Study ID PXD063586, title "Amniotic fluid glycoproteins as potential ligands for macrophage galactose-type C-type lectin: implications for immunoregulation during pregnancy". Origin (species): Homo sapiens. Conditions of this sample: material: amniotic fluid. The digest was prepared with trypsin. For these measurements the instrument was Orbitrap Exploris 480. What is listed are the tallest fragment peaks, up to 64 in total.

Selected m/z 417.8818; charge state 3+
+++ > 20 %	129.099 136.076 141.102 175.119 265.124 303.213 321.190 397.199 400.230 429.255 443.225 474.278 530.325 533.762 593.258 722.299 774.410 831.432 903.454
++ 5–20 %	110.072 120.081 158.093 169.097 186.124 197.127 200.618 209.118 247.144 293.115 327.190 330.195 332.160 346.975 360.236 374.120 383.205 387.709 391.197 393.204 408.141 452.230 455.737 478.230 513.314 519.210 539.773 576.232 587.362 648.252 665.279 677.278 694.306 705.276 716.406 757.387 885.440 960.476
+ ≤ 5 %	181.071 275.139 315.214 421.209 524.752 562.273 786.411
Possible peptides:
  K[+57.0215]YEDEINKR: 0.50
  [+57.0215]-KYEDEINKR: 0.40
The peaks do not settle the modification site.
Peak assignments (top candidate):
136.076  imm Y
158.093  y1-NH3
175.119  y1
200.618  y3-NH3^2
293.115  int YE
303.213  y2
321.190  a2
330.195  y5^2
332.160  b2-NH3
374.120  int EDE
387.709  y6^2
400.230  y3-NH3
408.141  int YED
443.225  y7-H2O^2
452.230  y7^2
478.230  b3
513.314  y4-NH3
524.752  y8-H2O^2
533.762  y8^2
576.232  b4-NH3
593.258  b4
694.306  a5
705.276  b5-NH3
722.299  b5
757.387  y6-NH3
774.410  y6
885.440  y7-H2O
903.454  y7